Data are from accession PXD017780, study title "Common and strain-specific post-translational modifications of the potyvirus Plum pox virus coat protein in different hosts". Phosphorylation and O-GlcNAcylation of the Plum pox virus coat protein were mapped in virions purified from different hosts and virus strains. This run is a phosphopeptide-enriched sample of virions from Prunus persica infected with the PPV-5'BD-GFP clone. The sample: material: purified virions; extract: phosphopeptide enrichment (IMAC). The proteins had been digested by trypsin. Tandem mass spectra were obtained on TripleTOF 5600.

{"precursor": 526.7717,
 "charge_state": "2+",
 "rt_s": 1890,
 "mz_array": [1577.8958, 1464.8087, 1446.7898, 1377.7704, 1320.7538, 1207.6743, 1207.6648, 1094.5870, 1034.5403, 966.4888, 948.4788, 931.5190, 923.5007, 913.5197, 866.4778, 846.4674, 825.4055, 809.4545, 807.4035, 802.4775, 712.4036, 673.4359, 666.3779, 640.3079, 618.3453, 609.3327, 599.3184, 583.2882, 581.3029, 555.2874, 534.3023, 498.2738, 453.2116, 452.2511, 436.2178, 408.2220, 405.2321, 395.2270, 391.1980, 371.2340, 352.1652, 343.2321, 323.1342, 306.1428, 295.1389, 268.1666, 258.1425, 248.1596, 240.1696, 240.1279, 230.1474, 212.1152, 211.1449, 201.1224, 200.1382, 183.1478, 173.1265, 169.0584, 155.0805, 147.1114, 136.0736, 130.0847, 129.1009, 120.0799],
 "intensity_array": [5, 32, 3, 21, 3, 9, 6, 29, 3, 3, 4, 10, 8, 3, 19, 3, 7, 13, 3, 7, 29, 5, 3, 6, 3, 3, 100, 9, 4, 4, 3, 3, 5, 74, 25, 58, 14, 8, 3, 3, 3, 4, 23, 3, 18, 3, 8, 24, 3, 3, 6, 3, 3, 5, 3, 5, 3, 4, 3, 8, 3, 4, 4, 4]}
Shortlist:
#1 EGGPLFGFTK (confidence 99%)
Modifications: none
Error: -4.7 ppm
Share of listed intensity explained: 59%
Neutral mass: 1051.529 Da
What each peak is:
ion	m/z
y5	599.3184
y4	452.2511
y6	712.4036
b5-H2O	436.2178
y2	248.1596
b4-H2O	323.1342
y8	866.4778
y7(2+)	405.2321
y7	809.4545
b6-H2O	583.2882
y3	395.2270
y9	923.5007
y1	147.1114
y2-H2O	230.1474
b7-H2O	640.3079
internal FGFT	453.2116
internal PL-CO	183.1478
y1-H2O	129.1009
b2-H2O	169.0584
y5-H2O	581.3029
y1-NH3	130.0847
immonium F	120.0799
internal FGF	352.1652
internal GPL	268.1666
internal GP	155.0805
internal GFT	306.1428
internal PL	211.1449